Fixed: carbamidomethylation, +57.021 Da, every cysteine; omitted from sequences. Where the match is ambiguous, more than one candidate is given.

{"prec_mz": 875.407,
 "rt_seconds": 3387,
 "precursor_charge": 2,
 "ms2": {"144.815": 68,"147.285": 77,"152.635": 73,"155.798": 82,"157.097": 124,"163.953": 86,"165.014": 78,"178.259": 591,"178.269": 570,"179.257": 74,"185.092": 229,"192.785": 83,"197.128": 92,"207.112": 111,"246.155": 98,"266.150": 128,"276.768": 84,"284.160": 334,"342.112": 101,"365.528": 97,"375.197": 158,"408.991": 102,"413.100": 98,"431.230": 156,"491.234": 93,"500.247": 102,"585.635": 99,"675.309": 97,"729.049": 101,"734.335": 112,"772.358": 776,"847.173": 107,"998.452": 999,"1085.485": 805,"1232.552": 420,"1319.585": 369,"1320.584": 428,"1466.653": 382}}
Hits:
  SPVFSFSPEPGAGDEAR (prob. 0.99)
Mods: none
Molecular formula: C77H112N20O27
Theoretical neutral mass: 1748.8006 Da
Backbone bonds with an ion: 10 of 16
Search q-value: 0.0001
Stretches of unproven order: S1-P2, P8-E9, G11-D14, A16-R17
Assigned peaks:
* 157.10 = a2
* 185.09 = b2
* 197.13 = int(PV)
* 246.16 = y2
* 266.15 = b3-H2O
* 284.16 = b3
* 375.20 = y3
* 431.23 = b4
* 500.25 = b5-H2O
* 675.31 = y7
* 772.36 = y8
* 998.45 = y10
* 1085.49 = y11
* 1232.55 = y12
* 1319.59 = y13
* 1320.58 = y13 iso1
* 1466.65 = y14

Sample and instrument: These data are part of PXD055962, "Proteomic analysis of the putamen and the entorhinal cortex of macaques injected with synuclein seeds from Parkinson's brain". The sample: organism: Papio (baboon). Proteins were proteolysed with trypsin. MS instrument: Orbitrap Fusion Lumos | fragmentation: HCD.